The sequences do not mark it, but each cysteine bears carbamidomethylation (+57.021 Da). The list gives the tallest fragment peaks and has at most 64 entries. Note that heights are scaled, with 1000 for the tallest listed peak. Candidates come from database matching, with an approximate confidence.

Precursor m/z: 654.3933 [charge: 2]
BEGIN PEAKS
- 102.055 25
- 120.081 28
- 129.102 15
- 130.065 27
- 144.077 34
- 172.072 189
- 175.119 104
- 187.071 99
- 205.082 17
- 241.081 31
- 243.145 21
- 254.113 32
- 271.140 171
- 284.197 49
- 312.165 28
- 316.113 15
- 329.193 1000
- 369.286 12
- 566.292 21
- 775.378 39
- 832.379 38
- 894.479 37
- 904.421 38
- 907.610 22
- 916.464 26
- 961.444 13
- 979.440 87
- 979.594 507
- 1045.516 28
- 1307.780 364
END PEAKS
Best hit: LGLIPLRTDPGR
Match confidence: 90%
PTMs: none; Calculated monoisotopic mass: 1306.7721 Da; Precursor mass error: -0.1 ppm; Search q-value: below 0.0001; From protein: DNA-directed RNA polymerase subunit Rpo3 (rpoD, A0A060HFP5); Observed mass: 1306.772 Da; Stretches of unproven order: L1-L3, I4-D9, P10-G11
Peaks accounted for: 175.119 y1+, 284.197 b3+, 312.165 y3-NH3+, 329.193 y3+, 894.479 y8-NH3+, 979.594 b9+, 1307.780 p+

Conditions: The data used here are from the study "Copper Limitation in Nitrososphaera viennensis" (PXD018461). Sample species: Nitrososphaera viennensis EN76. Sample conditions: strain: EN76; material: cells; treatment: copper limitation (TETA chelator); time: 13 days; extract: TRIzol protein extract. Protease for the digest: trypsin. Run on Q Exactive Plus. Charge deconvolution was applied to those fragments whose charge was readable.